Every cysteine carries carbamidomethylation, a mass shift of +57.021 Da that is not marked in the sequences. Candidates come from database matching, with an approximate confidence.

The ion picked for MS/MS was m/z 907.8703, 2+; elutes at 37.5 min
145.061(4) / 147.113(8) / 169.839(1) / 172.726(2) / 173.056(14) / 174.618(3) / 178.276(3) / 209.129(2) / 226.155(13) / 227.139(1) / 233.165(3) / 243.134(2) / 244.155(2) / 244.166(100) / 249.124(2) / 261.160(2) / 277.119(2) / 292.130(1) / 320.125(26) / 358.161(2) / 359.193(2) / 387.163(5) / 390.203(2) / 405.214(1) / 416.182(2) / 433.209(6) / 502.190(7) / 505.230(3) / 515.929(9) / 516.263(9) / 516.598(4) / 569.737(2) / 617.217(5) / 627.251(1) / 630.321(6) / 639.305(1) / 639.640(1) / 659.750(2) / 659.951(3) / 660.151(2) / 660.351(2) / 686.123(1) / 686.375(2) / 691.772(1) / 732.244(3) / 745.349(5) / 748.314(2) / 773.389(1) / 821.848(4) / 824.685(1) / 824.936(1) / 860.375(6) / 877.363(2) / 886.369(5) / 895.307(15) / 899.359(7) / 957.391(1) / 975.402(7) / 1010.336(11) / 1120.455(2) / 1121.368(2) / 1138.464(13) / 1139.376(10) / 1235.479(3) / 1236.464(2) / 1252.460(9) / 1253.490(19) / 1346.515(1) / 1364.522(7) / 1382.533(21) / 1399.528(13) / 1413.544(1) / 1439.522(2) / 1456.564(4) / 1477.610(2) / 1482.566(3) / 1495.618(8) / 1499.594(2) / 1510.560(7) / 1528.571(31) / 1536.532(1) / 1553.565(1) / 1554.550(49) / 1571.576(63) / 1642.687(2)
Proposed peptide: (+43.01)-EFLEDYDDDRDDPK
Conf.: fairly confident
Modifications: carbamylation on the N-terminus
Molecular formula: C76H107N19O33
Matched intensity: 71%
Bonds covered: 12 of 13
Neutral mass: 1813.726 Da
Order taken from the database: R10-D11
Assigned peaks: {"a1": 145.061, "y1": 147.113, "b1": 173.056, "y2-H2O": 226.155, "y2-NH3": 227.139, "int(FL-CO)": 233.165, "int(LE)": 243.134, "y2": 244.166, "int(FL)": 261.160, "a2": 292.130, "b2": 320.125, "int(LED)": 358.161, "y3": 359.193, "int(DDR)": 387.163, "int(FLE)": 390.203, "a3": 405.214, "b3": 433.209, "int(DDDR)": 502.190, "int(FLED)": 505.230, "y9^2": 569.737, "y10^2": 627.251, "y5": 630.321, "y11^2": 691.772, "y6": 745.349, "y12^2": 748.314, "y13^2": 821.848, "y7": 860.375, "precursor-NH3^2": 899.359, "y8-H2O": 957.391, "y8": 975.402, "y9-H2O": 1120.455, "y9": 1138.464, "y10-H2O": 1235.479, "y10-NH3": 1236.464, "y10": 1253.490, "y11-H2O": 1364.522, "y11": 1382.533, "b11-NH3": 1439.522, "b11": 1456.564, "y12-H2O": 1477.610, "y12": 1495.618, "b12-H2O": 1553.565, "b12-NH3": 1554.550, "b12": 1571.576, "y13": 1642.687}

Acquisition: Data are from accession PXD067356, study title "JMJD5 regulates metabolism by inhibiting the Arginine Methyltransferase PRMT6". The study's record names Homo sapiens and Mus musculus. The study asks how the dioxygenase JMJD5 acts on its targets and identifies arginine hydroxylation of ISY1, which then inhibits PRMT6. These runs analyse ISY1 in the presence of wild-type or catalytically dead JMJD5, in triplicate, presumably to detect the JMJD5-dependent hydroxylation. Recorded for this sample: genotype: JMJD5 catalytically dead mutant. Protease used: trypsin. Instrument: Orbitrap Fusion Lumos (fragmentation by HCD).